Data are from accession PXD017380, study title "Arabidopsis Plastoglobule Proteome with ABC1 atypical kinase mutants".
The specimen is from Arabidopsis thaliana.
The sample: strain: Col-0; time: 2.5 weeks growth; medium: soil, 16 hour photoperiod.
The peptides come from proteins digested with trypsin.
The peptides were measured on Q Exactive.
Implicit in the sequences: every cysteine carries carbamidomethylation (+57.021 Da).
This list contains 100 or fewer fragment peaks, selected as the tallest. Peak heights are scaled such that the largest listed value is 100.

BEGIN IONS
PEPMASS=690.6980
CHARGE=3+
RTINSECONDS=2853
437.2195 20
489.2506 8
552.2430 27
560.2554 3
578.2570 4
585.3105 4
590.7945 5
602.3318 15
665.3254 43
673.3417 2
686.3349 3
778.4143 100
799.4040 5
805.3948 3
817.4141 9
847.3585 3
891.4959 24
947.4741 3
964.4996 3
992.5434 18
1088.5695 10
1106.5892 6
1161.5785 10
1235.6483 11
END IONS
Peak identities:
437.2195  y3+
489.2506  b4+
552.2430  y4+
585.3105  b5-NH3+
602.3318  b5+
665.3254  y5+
778.4143  y6+
799.4040  b7-H2O+
817.4141  b7+
891.4959  y7+
947.4741  b8-NH3+
964.4996  b8+
992.5434  y8+
1088.5695  y9-H2O+
1106.5892  y9+
1161.5785  b10-H2O+
1235.6483  y10-H2O+
Best match: LFNNISQFNTILIDFDR (prob. 99%)
Formula: C95H144N24O28
Theoretical neutral mass: 2069.0582 Da
Matched intensity: 93%
Bonds covered: 10 of 16
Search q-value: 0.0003
Neutral mass: 2069.072 Da
Residues whose order the peaks leave open: L1-N4, S6-Q7, F15-R17